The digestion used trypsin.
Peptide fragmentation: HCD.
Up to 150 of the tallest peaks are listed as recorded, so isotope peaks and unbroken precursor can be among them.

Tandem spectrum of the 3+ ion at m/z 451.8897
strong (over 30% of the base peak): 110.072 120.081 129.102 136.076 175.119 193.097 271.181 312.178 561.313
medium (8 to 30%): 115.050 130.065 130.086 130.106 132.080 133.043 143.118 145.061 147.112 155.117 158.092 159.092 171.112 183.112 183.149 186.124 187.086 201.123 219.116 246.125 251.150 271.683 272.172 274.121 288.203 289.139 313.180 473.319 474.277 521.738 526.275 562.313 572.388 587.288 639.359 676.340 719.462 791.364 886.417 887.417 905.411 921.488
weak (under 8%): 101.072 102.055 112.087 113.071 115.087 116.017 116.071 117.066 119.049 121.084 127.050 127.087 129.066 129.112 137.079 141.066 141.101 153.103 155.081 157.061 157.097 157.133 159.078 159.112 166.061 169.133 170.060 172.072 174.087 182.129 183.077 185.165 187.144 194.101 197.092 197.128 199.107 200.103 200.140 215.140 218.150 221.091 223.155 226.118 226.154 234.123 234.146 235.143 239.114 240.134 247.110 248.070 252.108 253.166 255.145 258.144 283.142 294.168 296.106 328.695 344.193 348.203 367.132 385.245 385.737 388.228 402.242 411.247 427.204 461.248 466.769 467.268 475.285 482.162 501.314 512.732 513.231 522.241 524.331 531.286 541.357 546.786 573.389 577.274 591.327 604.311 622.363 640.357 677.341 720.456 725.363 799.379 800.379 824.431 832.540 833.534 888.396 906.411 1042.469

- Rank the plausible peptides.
  TPLHNDN[Deamidated]SWIR (near certain)

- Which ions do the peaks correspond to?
  imm(H) 110.072, imm(R-NH3) 112.087, imm(R) 129.112, y1-NH3 158.092, imm(W) 159.092, a2 171.112, y1 175.119, b2 199.107, y2 288.203, int. PLH 348.203, y3 474.277, y3 M+1 475.285, int. HNDN[Deamidated] 482.162, y8-H2O²⁺ 512.732, y8-H2O²⁺ M+1 513.231, y8²⁺ 521.738, y8²⁺ M+1 522.241, y4 561.313, y4 M+1 562.313, int. PLHND 577.274, y5 676.340, y5 M+1 677.341, y6 791.364, y7 905.411, y7 M+1 906.411, y8 1042.469

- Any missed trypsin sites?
  The peptide contains none.

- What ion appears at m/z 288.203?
  The annotation at m/z 288.203 is y2, which stands for the last 2 residues (IR), charge 1+.